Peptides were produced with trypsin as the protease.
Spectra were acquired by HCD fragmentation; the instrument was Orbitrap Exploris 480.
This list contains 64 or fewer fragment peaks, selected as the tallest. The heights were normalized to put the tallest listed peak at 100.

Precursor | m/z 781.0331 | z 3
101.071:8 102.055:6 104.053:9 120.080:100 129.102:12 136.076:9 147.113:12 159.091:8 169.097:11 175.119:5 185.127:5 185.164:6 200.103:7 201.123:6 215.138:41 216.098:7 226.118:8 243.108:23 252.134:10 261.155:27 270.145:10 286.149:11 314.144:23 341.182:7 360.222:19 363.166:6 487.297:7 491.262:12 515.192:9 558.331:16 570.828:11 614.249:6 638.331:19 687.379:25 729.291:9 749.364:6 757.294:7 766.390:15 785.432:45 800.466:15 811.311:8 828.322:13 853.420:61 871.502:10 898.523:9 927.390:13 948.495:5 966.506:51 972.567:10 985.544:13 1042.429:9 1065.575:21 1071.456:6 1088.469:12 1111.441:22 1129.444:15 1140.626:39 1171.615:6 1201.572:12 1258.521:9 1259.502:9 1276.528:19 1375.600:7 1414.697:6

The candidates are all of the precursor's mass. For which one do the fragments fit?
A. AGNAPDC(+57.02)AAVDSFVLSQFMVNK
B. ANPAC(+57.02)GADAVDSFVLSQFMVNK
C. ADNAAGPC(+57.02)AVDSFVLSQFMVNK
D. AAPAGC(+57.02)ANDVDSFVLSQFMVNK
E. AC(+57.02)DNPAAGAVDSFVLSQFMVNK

Candidate A: AGNAPDC(+57.02)AAVDSFVLSQFMVNK.

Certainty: secure
Fragment matches: a2 at 101.071 | Imm-M at 104.053 | Imm-F at 120.080 | y1-H2O at 129.102 | y1 at 147.113 | int(AP) at 169.097 | int(LS) at 201.123 | int(SQ) at 216.098 | b3 at 243.108 | y2 at 261.155 | a4 at 286.149 | b4 at 314.144 | y3 at 360.222 | int(SQF) at 363.166 | y4 at 491.262 | int(PDC(+57.02)AA) at 515.192 | y5 at 638.331 | a8 at 729.291 | y6-NH3 at 749.364 | b8 at 757.294 | y6 at 766.390 | b9-NH3 at 811.311 | b9 at 828.322 | y7 at 853.420 | b10 at 927.390 | y8-H2O at 948.495 | y8 at 966.506 | b11 at 1042.429 | y9 at 1065.575 | b12-H2O at 1111.441 | b12 at 1129.444 | b13-H2O at 1258.521 | b13-NH3 at 1259.502 | b13 at 1276.528 | b14 at 1375.600 | y12 at 1414.697
Probable second peptide in the scan: WSAIEAQNMGIPATAIEAAVAAR [z=3] - y1 at 175.119 | y5 at 487.297 | y6 at 558.331 | y7 at 687.379 | y9 at 871.502 | y12 at 1140.626